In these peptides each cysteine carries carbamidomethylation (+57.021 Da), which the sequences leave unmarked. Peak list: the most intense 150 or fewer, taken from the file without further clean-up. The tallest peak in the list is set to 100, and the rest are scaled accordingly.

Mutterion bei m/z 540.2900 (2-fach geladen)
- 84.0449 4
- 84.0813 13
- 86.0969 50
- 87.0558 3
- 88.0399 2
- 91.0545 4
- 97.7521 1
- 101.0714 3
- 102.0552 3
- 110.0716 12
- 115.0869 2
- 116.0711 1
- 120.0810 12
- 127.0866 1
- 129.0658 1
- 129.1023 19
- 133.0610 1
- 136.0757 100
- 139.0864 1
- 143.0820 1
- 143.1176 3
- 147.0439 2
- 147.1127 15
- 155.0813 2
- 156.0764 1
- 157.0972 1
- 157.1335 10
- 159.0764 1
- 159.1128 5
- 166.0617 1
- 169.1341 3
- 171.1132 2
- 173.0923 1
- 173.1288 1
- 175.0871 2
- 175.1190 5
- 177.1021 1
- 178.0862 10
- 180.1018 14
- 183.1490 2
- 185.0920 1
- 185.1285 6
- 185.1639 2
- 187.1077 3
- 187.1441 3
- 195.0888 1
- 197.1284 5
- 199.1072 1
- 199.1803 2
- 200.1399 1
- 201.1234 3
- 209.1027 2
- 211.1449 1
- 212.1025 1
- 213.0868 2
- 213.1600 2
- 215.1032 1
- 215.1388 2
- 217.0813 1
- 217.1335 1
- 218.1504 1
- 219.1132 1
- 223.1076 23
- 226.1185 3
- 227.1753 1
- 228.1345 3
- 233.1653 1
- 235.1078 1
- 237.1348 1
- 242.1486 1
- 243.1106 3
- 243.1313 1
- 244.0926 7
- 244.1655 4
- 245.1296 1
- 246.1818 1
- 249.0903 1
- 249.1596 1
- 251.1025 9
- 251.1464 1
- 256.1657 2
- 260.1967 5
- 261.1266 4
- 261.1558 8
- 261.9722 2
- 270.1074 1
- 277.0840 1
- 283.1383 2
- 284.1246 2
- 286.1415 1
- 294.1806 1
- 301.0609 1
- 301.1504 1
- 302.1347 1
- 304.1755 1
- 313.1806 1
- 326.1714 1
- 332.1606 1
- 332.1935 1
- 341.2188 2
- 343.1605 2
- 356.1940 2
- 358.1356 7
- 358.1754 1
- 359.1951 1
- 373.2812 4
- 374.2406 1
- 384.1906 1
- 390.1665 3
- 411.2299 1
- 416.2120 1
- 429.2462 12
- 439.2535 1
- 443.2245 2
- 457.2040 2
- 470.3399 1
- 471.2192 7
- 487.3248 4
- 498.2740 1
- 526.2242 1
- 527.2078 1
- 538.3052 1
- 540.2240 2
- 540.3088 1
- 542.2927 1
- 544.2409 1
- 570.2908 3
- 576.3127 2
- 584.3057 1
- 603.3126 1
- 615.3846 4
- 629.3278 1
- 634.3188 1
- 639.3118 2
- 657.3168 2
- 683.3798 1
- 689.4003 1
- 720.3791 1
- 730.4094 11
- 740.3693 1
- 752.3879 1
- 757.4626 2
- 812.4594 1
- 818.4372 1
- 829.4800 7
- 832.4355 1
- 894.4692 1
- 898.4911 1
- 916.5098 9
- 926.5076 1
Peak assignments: 147.1127 (y1 +K) | 260.1967 (y2 +L) | 373.2812 (y3 +L) | 487.3248 (y4 +N) | 244.1655 (y4²⁺) | 615.3846 (y5 +Q) | 730.4094 (y6 +D) | 829.4800 (y7 +V) | 916.5098 (y8 +S) | 251.1025 (b2 +YS) | 129.1023 (y1-H2O) | 898.4911 (y8-H2O) | 332.1606 (b3-H2O) | 223.1076 (a2) | 159.1128 (SV-CO internal) | 187.1077 (SV internal) | 199.1803 (LL-CO internal) | 200.1399 (NL-CO internal) | 215.1032 (VD internal) | 227.1753 (LL internal) | 228.1345 (NL internal) | 243.1106 (QN internal) | 244.0926 (DQ internal) | 284.1246 (SVD-H2O internal) | 302.1347 (SVD internal) | 341.2188 (NLL internal) | 343.1605 (VDQ internal) | 356.1940 (QNL internal) | 358.1356 (DQN internal) | 457.2040 (VDQN internal) | 471.2192 (DQNL internal) | 84.0449 (imm Q-NH3) | 84.0813 (imm K-NH3) | 86.0969 (imm L/I) | 87.0558 (imm N) | 88.0399 (imm D) | 101.0714 (imm Q) | 136.0757 (imm Y)
Rank 1: YSVDQNLLK
Est. probability: 0.99
Mods: none; Elemental formula: C48H78N12O16; Intensity explained: 60%; Bonds covered: 8 of 8; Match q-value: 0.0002; Observed mass: 1078.565 Da; Order not fixed by the main ion series: none

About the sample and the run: The biological source of the sample is Canis lupus familiaris. The study asks how in vitro aging (serial passaging) of canine adipose-derived mesenchymal stem cells changes their gene expression and secretome. Conditioned serum-free medium was collected from cells of six donors at passages 3 and 6 and analysed by LC-MS/MS proteomics. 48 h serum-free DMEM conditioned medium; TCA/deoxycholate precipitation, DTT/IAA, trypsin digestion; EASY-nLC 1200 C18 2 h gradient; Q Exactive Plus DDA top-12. Digestion: trypsin. Acquisition was done on Q Exactive Plus.